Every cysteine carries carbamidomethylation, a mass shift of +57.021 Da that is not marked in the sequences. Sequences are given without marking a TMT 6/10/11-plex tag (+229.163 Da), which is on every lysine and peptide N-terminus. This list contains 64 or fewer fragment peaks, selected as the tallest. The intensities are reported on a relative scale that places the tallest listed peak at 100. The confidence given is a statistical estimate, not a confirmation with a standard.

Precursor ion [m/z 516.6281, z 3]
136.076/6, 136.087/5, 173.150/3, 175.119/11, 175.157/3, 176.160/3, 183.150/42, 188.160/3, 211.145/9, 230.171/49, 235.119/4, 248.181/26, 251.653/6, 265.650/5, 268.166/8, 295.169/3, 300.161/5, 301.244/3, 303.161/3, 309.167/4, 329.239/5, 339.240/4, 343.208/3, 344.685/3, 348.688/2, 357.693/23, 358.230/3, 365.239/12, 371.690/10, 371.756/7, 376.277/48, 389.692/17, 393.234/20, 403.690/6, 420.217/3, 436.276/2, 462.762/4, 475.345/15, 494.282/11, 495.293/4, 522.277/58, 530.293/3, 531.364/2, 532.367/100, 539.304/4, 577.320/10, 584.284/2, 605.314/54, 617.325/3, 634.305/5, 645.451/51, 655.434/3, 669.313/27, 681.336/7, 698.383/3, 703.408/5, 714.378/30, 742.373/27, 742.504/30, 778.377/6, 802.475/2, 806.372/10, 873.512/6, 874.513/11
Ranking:
#1 YEM[Oxidation]HPLGVK (confidence 0.99)
Modifications: oxidation on M3
Elemental formula: C65[13C]8H116N14[15N]2O18S
Calculated monoisotopic mass: 1546.8583 Da
Share of listed intensity explained: 70%
Cleavages seen: 8 of 8
Observed mass: 1546.862 Da
Stretches of unproven order: none
What each peak is: 136.076 (Imm-Y); 183.150 (int PL-CO); 211.145 (int PL); 230.171 (intact tag); 235.119 (int HP); 268.166 (int PLG); 365.239 (a1); 371.756 (y5 2+); 376.277 (y1); 393.234 (b1); 403.690 (b4 2+); 475.345 (y2); 494.282 (a2); 495.293 (parent-CH4SO 3+); 522.277 (b2); 532.367 (y3); 605.314 (b3-CH4SO); 645.451 (y4); 669.313 (b3); 742.373 (b4-CH4SO); 742.504 (y5); 778.377 (a4); 806.372 (b4)

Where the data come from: Taxon: Mus musculus. The sample: material: spinal cord, Triton X-100 insoluble fraction; extract: 0.5% Triton X-100 insoluble fraction. The proteins underwent trypsin digestion. The mass spectrometer used for acquisition was Orbitrap Fusion Lumos.